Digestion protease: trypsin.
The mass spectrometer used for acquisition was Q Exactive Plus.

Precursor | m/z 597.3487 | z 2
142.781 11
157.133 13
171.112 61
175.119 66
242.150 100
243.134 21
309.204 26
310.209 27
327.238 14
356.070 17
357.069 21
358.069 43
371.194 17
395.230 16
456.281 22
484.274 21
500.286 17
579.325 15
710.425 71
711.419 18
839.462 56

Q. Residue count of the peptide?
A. It has 11 residues.

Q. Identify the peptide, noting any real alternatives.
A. GLALEIPPLDR (secure, 99%)

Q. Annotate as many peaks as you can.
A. 171.112 = b2+ | 175.119 = y1+ | 242.150 = b3+ | 243.134 = LE internal | 456.281 = a5+ | 484.274 = b5+ | 500.286 = y4+ | 579.325 = y5-H2O+ | 710.425 = y6+ | 839.462 = y7+

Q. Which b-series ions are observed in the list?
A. b2, b3 and b5.

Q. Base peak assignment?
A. The m/z 242.150 peak is b3+, meaning the first 3 residues (GLA), charge 1+.

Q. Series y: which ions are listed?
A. y1, y4, y6 and y7.

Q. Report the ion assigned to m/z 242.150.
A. At m/z 242.150 the ion is b3+, which denotes the first 3 residues (GLA), charge 1+.